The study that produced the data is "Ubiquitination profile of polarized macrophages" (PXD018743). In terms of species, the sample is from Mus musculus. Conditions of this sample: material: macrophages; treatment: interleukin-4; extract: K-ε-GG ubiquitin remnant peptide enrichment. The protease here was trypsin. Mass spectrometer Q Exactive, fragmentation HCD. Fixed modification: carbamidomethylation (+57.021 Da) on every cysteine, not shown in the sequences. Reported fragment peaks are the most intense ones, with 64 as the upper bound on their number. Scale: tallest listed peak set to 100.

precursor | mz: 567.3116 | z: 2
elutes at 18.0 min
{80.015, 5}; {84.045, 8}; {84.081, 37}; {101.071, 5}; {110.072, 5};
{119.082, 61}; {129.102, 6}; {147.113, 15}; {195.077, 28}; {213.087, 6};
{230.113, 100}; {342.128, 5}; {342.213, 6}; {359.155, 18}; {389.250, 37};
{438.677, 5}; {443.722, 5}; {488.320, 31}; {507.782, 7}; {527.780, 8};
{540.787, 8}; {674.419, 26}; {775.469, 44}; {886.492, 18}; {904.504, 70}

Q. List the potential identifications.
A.
1. TQETSVVK(gg)K	firm

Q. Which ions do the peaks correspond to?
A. 84.05 (Imm-E-H2O) | 84.08 (Imm-K-NH3) | 101.07 (Imm-Q) | 129.10 (y1-H2O) | 147.11 (y1) | 213.09 (b2-NH3) | 230.11 (b2) | 342.13 (b3-NH3) | 342.21 (internal-VK(gg)) | 359.16 (b3) | 389.25 (y2) | 488.32 (y3) | 507.78 (y8-H2O^2) | 674.42 (y5) | 775.47 (y6) | 886.49 (y7-H2O) | 904.50 (y7)

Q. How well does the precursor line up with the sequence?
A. Theoretical m/z 567.3117; mass error -0.1 ppm.

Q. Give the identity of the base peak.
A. The ion at m/z 230.113 is b2, corresponding to the first 2 residues (TQ), charge 1+.

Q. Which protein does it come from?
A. Ras GTPase-activating protein 4 (Rasa4, Q6PFQ7), residues 166 to 174.